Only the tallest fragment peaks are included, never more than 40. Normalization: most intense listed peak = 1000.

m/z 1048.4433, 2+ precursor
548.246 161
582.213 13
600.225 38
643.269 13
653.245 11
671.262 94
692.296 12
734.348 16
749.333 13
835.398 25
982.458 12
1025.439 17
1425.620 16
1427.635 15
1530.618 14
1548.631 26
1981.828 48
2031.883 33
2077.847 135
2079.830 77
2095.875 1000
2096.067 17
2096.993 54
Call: NPDGSEAPWC(+57.02)FTSVPEM(+15.99)R
ID confidence: fairly high, 90%
PTMs: carbamidomethylation on C10 and oxidation on M17; Elemental formula: C89H130N24O31S2; Calculated monoisotopic mass: 2094.8775 Da; Error: -2.6 ppm; Intensity explained: 80%; Bonds covered: 7 of 17; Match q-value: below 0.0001; Neutral mass: 2094.872 Da; Order taken from the database: P2-E6, P8-C10, S13-V14, P15-R18
Peak labels:
548.246 161 "y4"
582.213 13 "b6-H2O"
600.225 38 "b6"
643.269 13 "a7"
653.245 11 "b7-H2O"
671.262 94 "b7"
692.296 12 "?"
734.348 16 "y6"
749.333 13 "?"
835.398 25 "y7"
982.458 12 "y8"
1025.439 17 "?"
1425.620 16 "y11"
1427.635 15 "?"
1530.618 14 "b14-H2O"
1548.631 26 "b14"
1981.828 48 "y17"
2031.883 33 "?"
2077.847 135 "?"
2079.830 77 "?"
2095.875 1000 "precursor"
2096.067 17 "?"
2096.993 54 "?"

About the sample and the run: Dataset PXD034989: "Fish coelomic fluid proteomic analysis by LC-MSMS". The sample was digested using trypsin. MS/MS acquired on timsTOF Pro.